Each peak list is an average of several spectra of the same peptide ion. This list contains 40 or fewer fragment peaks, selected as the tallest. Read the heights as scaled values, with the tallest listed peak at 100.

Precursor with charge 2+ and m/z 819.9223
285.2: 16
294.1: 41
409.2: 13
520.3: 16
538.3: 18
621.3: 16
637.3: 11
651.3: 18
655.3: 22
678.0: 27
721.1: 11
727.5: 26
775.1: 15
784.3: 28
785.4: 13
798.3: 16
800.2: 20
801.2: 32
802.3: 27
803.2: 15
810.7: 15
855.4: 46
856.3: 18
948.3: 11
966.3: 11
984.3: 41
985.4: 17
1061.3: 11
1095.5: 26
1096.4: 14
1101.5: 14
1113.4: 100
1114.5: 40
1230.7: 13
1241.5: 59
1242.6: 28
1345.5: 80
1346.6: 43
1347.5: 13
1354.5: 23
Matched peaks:
ion	m/z
y2	294.1
y3	409.2
y4	538.3
y5	651.3
y6	798.3
y7	855.4
y8	984.3
y9	1113.4
y10	1241.5
y10 2+	621.3
y11	1354.5
y11 2+	678.0
y12 2+	727.5
b3	285.2
b6	655.3
b7	784.3
b10	1101.5
b11	1230.7
b12	1345.5
y8-H2O	966.3
y9-H2O	1095.5
b6-H2O	637.3
p-H2O 2+	810.7
b7 isotope	785.4
y7 isotope	856.3
y8 isotope	985.4
y9-H2O isotope	1096.4
y9 isotope	1114.5
y10 isotope	1242.6
b12 isotope	1346.6
Proposed sequence: ANVLKEEGFIEDFK (99%)
Modifications: none | Formula: C75H115N17O24 | Monoisotopic mass: 1637.8301 Da | Share of listed intensity explained: 83%

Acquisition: The biological source of the sample is Escherichia coli. Fragment ions were generated by CID. Fragment m/z values are accurate only to about 0.5.